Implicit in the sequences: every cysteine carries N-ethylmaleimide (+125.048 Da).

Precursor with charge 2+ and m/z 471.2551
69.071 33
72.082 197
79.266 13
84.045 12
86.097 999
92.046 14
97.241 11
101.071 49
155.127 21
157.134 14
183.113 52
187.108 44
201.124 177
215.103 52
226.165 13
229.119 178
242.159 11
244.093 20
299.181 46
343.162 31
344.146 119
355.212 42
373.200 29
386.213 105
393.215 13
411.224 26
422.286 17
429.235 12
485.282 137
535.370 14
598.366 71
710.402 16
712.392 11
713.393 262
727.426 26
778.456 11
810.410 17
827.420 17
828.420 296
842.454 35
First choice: IDDIVSGSK(+8.01)
Assignment confidence: 99%
Modifications: a heavy SILAC label on K9 | Monoisotopic mass: 940.4957 Da | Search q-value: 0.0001 | Protein match: T-complex protein 1 subunit gamma (CCT3, P48605) | Location: 518-526 | Residues the ladder does not order: none
What each peak is: 155.127: y1 +K(+8.01) | 242.159: y2 +S | 299.181: y3 +G | 386.213: y4 +S | 485.282: y5 +V | 598.366: y6 +I | 713.393: y7 +D | 828.420: y8 +D | 229.119: b2 +ID | 344.146: b3 +D | 810.410: y8-H2O | 201.124: a2 | 187.108: internal VS | 72.082: imm(V) | 86.097: imm(L/I)

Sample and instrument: Organism of origin: Drosophila melanogaster. Sample conditions: strain: S2R+; material: cells; silac mix: Hakai knockdown (heavy) vs lacZ control knockdown (light), forward. Proteolysis was carried out with trypsin. Acquired on Q Exactive Plus with HCD.